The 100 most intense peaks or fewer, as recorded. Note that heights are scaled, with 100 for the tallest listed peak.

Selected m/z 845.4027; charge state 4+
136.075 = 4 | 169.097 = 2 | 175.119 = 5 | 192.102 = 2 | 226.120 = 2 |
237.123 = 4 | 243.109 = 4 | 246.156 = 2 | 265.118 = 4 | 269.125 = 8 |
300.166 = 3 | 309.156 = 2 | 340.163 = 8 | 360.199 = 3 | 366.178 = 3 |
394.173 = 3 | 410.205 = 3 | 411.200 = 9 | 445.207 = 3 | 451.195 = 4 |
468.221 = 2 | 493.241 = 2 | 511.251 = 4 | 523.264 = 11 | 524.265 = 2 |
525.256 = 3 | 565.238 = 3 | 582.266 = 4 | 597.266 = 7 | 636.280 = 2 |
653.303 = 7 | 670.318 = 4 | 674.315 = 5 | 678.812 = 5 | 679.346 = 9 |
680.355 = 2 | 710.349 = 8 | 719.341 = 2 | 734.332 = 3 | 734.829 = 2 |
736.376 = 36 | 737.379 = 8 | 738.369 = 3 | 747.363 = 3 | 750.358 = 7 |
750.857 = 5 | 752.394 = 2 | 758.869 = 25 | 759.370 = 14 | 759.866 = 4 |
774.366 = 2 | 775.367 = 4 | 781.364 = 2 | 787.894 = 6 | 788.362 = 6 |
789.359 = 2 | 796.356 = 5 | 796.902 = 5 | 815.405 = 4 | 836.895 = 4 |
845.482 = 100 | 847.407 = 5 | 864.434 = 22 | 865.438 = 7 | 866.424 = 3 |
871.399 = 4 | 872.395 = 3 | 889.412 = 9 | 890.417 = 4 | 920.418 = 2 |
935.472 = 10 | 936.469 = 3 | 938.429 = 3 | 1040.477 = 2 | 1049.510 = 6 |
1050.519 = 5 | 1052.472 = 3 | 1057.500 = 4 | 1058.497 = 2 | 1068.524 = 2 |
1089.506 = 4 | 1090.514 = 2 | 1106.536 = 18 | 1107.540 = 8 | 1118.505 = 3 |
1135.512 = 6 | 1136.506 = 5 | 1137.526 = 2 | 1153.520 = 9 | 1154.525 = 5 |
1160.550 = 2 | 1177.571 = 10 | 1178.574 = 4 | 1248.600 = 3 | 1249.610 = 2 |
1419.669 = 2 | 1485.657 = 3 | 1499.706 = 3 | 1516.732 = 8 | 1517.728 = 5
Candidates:
  YTPPNTTYNTPAGGQGEIPGNAAGNAQGGVYNAR - 99%
Chemical formula: C144H216N44O51 | Theoretical neutral mass: 3377.5661 Da | Precursor error: +4.6 ppm | Share of listed intensity explained: 62% | Backbone bonds with an ion: 21 of 33 | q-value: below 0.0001 | From protein: RNA helicase (DDX3X, A0A125YSI7) | Residues: 120-153 | Observed mass: 3377.582 Da | Residues whose order the peaks leave open: Y1-T2, P3-T6, P11-E17, G20-N21, G29-V30
Assigned peaks: 175.119 (y(1)), 246.156 (y(2)), 360.199 (y(3)), 523.264 (y(4)), 679.346 (y(6)), 736.376 (y(7)), 864.434 (y(8)), 935.472 (y(9)), 1049.510 (y(10)), 525.256 (y(10)²⁺), 1106.536 (y(11)), 1177.571 (y(12)), 1248.600 (y(13)), 1419.669 (y(15)), 710.349 (y(15)²⁺), 1516.732 (y(16)), 758.869 (y(16)²⁺), 815.405 (y(17)²⁺), 265.118 (b(2)), 674.315 (b(6)), 775.367 (b(7)), 938.429 (b(8)), 1052.472 (b(9)), 1153.520 (b(10)), 719.341 (y(7)-NH3), 847.407 (y(8)-NH3), 1089.506 (y(11)-NH3), 1160.550 (y(12)-NH3), 1499.706 (y(16)-NH3), 750.358 (y(16)-NH3²⁺), 920.418 (b(8)-H2O), 1135.512 (b(10)-H2O), 237.123 (a(2)), 747.363 (a(7)), 169.097 (internal PA), 226.120 (internal PAG), 243.109 (internal GGQ), 269.125 (internal PGN), 309.156 (internal PPN), 340.163 (internal PGNA), 410.205 (internal TPPN), 411.200 (internal PAGGQ), 468.221 (internal PAGGQG), 511.251 (internal PPNTT), 136.075 (Imm-Y), 524.265 (y(4)+i), 680.355 (y(6)+i), 737.379 (y(7)+i), 750.857 (y(16)-NH3²⁺+i), 759.370 (y(16)²⁺+i), 759.866 (y(16)²⁺+2i), 865.438 (y(8)+i), 936.469 (y(9)+i), 1050.519 (y(10)+i), 1090.514 (y(11)-NH3+i), 1107.540 (y(11)+i), 1136.506 (b(10)-H2O+i), 1154.525 (b(10)+i), 1178.574 (y(12)+i), 1249.610 (y(13)+i), 1517.728 (y(16)+i)

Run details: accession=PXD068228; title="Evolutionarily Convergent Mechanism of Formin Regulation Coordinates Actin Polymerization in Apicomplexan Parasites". Sampled organism(s): Toxoplasma gondii ME49. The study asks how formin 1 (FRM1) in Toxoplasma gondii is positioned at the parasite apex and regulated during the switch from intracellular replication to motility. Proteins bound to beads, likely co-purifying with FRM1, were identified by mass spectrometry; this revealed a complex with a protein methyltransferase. Recorded for this sample: strain: ME49; extract: in-gel tryptic digest. The proteins were cleaved with trypsin. Instrument = Orbitrap Eclipse.